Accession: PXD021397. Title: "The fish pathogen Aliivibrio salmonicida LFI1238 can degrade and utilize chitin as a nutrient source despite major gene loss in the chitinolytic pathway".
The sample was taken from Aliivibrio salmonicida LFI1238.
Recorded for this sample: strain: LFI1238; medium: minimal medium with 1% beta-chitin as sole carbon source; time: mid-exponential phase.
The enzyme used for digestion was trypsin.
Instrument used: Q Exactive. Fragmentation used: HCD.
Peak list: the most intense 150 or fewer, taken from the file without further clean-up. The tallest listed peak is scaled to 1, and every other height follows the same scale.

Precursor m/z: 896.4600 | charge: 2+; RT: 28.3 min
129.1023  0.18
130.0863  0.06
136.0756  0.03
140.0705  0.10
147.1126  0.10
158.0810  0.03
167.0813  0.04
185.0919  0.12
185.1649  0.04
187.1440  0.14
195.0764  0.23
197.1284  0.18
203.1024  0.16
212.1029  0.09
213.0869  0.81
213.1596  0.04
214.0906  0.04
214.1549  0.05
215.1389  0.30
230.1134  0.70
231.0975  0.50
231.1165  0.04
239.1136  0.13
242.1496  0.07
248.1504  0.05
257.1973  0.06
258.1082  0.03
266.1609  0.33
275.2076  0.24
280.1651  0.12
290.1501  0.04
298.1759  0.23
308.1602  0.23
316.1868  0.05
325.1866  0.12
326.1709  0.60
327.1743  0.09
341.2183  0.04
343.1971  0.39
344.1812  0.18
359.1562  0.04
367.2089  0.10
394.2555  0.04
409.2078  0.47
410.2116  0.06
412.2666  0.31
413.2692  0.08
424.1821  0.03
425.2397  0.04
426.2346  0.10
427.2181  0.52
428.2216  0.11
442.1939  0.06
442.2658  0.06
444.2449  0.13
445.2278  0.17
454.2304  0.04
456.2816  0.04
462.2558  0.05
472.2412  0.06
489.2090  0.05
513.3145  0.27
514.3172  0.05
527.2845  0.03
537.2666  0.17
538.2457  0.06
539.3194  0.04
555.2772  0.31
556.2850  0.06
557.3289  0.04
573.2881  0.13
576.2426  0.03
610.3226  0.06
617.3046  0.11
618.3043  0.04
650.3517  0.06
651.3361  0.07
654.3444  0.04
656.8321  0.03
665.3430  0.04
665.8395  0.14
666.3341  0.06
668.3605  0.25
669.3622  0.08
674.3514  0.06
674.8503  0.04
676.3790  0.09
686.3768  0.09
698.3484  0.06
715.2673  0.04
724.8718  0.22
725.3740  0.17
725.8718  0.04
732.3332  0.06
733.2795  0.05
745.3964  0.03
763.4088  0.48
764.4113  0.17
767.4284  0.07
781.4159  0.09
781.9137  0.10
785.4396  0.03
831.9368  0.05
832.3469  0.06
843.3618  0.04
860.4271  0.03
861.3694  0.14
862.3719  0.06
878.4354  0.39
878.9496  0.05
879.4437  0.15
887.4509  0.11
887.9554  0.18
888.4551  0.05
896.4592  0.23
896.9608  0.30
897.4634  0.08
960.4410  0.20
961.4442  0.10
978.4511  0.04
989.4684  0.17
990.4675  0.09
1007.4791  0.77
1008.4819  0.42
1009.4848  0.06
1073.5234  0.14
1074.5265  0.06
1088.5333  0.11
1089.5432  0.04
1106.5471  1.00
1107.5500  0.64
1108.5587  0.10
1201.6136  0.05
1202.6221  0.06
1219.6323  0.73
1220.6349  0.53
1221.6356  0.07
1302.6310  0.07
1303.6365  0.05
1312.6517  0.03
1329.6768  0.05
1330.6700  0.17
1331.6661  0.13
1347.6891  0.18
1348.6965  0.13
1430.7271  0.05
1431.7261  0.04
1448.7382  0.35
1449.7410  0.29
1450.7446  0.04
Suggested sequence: ETITQLVEDSYTHKK [high]
Modified residues: none; Precursor error: +0.2 ppm; Intensity explained: 81%; Species: Aliivibrio salmonicida; Neutral mass: 1790.905 Da; Stretches of unproven order: none
Labelled peaks:
y1-H2O 129.1023
y1-NH3 130.0863
imm(Y) 136.0756
y1 147.1126
int(LV-CO) 185.1649
int(TI-CO) 187.1440
int(TI-H2O) 197.1284
a2 203.1024
int(TQ-H2O) 212.1029
b2-H2O 213.0869
int(LV) 213.1596
b2-H2O isotope 214.0906
int(QL-CO) 214.1549
int(TI) 215.1389
int(TQ) 230.1134
b2 231.0975
int(TQ) isotope 231.1165
int(TH) 239.1136
int(QL) 242.1496
y2-H2O 257.1973
int(HK) 266.1609
y2 275.2076
a3 316.1868
int(ITQ-H2O) 325.1866
b3-H2O 326.1709
b3-H2O isotope 327.1743
int(QLV) 341.2183
int(ITQ) 343.1971
b3 344.1812
int(THK) 367.2089
y3-H2O 394.2555
y3 412.2666
y3 isotope 413.2692
b4-H2O 427.2181
b4-H2O isotope 428.2216
int(TQLV) 442.2658
int(TITQ) 444.2449
b4 445.2278
int(ITQL) 456.2816
int(SYTH) 489.2090
y4 513.3145
y4 isotope 514.3172
b5-H2O 555.2772
b5-H2O isotope 556.2850
b5 573.2881
y10 2+ 610.3226
y11-H2O 2+ 665.3430
y11-NH3 2+ 665.8395
b6-H2O 668.3605
b6-H2O isotope 669.3622
y11 2+ 674.3514
y11 2+ isotope 674.8503
y5 676.3790
b6 686.3768
y12 2+ 724.8718
y12 2+ isotope 725.3740
y12 2+ 2nd isotope 725.8718
y6-H2O 745.3964
y6 763.4088
y6 isotope 764.4113
b7-H2O 767.4284
y13 2+ 781.4159
y13 2+ isotope 781.9137
b7 785.4396
y14 2+ 831.9368
y7-H2O 860.4271
y7 878.4354
y7 isotope 879.4437
prec-H2O 2+ 887.4509
prec-H2O 2+ isotope 887.9554
prec-H2O 2+ 2nd isotope 888.4551
prec 2+ 896.4592
prec 2+ isotope 896.9608
prec 2+ 2nd isotope 897.4634
y8-H2O 989.4684
y8-H2O isotope 990.4675
y8 1007.4791
y8 isotope 1008.4819
y8 2nd isotope 1009.4848
y9-H2O 1088.5333
y9-H2O isotope 1089.5432
y9 1106.5471
y9 isotope 1107.5500
y9 2nd isotope 1108.5587
y10-H2O 1201.6136
y10-H2O isotope 1202.6221
y10 1219.6323
y10 isotope 1220.6349
y10 2nd isotope 1221.6356
y11-H2O 1329.6768
y11-NH3 1330.6700
y11-NH3 isotope 1331.6661
y11 1347.6891
y11 isotope 1348.6965
y12-H2O 1430.7271
y12-H2O isotope 1431.7261
y12 1448.7382
y12 isotope 1449.7410
y12 2nd isotope 1450.7446